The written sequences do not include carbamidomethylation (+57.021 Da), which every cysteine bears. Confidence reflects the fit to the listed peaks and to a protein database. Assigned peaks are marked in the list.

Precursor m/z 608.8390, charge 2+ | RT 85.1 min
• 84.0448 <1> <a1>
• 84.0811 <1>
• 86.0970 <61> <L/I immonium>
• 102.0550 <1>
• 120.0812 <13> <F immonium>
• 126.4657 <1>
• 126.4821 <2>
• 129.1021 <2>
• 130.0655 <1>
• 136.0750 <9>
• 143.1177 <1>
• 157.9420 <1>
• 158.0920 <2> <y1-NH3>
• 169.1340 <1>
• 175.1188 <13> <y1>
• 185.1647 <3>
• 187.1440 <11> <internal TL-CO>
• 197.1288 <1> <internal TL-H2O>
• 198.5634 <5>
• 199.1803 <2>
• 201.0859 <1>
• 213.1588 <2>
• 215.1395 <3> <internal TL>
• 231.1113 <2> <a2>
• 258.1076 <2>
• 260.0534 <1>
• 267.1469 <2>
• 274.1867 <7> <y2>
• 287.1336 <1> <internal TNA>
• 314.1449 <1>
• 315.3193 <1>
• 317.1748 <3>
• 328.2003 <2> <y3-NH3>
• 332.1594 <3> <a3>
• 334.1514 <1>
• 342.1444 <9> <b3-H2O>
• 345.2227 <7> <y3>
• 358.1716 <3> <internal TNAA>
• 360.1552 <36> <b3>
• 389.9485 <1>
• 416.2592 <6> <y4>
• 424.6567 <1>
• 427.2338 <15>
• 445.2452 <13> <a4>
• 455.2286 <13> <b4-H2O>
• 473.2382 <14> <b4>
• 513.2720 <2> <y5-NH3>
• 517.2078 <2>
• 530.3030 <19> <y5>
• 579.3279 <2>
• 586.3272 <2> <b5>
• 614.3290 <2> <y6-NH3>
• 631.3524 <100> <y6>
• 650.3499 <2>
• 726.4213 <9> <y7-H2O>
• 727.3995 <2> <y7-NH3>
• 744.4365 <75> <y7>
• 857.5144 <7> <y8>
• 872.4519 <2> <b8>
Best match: (-17.03)-QFTLLTNAAVR
Est. probability: 0.99
Modifications: cyclisation to pyroglutamate on the N-terminus
Chemical formula: C55H89N15O16
Calculated mass: 1215.6612 Da
Mass error: +1.9 ppm
Explained intensity: 87%
Protein's organism: Sordaria macrospora
Neutral mass: 1215.663 Da
Order taken from the database: Q1-T3

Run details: Biological source: Sordaria macrospora. The sample: strain: R19027 (wild type); genotype: wild type; genome: PRJNA391581; material: mycelium; time: 7 days; medium: BMM liquid medium; method: trypsin digestion, pH 8. The digest was prepared with trypsin.